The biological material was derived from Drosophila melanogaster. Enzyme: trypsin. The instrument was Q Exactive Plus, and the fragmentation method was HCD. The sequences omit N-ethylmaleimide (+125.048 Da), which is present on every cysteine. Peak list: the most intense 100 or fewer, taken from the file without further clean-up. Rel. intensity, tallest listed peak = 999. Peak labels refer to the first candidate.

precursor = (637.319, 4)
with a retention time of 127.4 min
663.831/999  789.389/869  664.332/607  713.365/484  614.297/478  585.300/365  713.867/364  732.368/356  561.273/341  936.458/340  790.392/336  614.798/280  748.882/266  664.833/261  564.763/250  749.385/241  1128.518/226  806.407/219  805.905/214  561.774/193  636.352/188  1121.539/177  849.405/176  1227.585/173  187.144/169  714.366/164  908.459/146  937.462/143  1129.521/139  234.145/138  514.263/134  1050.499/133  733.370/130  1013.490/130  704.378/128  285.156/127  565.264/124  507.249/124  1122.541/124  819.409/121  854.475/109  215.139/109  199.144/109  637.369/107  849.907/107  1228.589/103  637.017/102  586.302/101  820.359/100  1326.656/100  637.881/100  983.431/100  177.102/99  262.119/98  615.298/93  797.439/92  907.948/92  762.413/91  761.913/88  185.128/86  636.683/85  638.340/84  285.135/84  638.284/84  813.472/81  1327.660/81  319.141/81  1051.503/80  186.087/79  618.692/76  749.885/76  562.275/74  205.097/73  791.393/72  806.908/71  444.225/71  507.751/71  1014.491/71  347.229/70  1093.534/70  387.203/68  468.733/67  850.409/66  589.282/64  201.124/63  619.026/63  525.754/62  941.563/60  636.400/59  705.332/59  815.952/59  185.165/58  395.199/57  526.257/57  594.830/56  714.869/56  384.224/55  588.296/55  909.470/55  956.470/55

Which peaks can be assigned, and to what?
{"234.145": "y2", "347.229": "y3", "704.378": "y6", "819.409": "y7", "956.470": "y8", "1013.490": "y9", "507.249": "y9 2+", "1128.518": "y10", "564.763": "y10 2+", "1227.585": "y11", "614.297": "y11 2+", "1326.656": "y12", "663.831": "y12 2+", "713.365": "y13 2+", "748.882": "y14 2+", "805.905": "y15 2+", "907.948": "y17 2+", "514.263": "b4", "585.300": "b5", "732.368": "b6", "789.389": "b7", "395.199": "b7 2+", "936.458": "b8", "468.733": "b8 2+", "1050.499": "b9", "525.754": "b9 2+", "1121.539": "b10", "561.273": "b10 2+", "908.459": "a8", "177.102": "internal FG-CO", "186.087": "internal NA", "199.144": "internal VV", "201.124": "internal LS", "205.097": "internal FG", "262.119": "internal FN", "285.156": "internal NAV", "319.141": "internal GFN", "384.224": "internal NAVV", "507.751": "y9 2+ isotope", "526.257": "b9 2+ isotope", "561.774": "b10 2+ isotope", "562.275": "b10 2+ 2nd isotope", "565.264": "y10 2+ isotope", "586.302": "b5 isotope", "614.798": "y11 2+ isotope", "615.298": "y11 2+ 2nd isotope", "664.332": "y12 2+ isotope", "664.833": "y12 2+ 2nd isotope", "713.867": "y13 2+ isotope", "714.366": "y13 2+ 2nd isotope", "714.869": "y13 2+ 3rd isotope", "733.370": "b6 isotope", "749.385": "y14 2+ isotope", "749.885": "y14 2+ 2nd isotope", "790.392": "b7 isotope", "791.393": "b7 2nd isotope", "806.407": "y15 2+ isotope", "806.908": "y15 2+ 2nd isotope", "909.470": "a8 isotope", "937.462": "b8 isotope", "1014.491": "y9 isotope", "1051.503": "b9 isotope", "1122.541": "b10 isotope", "1129.521": "y10 isotope", "1228.589": "y11 isotope", "1327.660": "y12 isotope"}

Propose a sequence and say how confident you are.
DRLEAFGFNAVVVDGHDVEELSK
Estimated probability: 99%

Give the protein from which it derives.
transketolase (Tkt, Q9VHN7), residues 203 to 225.

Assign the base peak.
The ion y12 2+ gives the peak at m/z 663.831; it corresponds to the last 12 residues (VVDGHDVEELSK), charge 2+.

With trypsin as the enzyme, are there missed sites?
1 in total, after R2.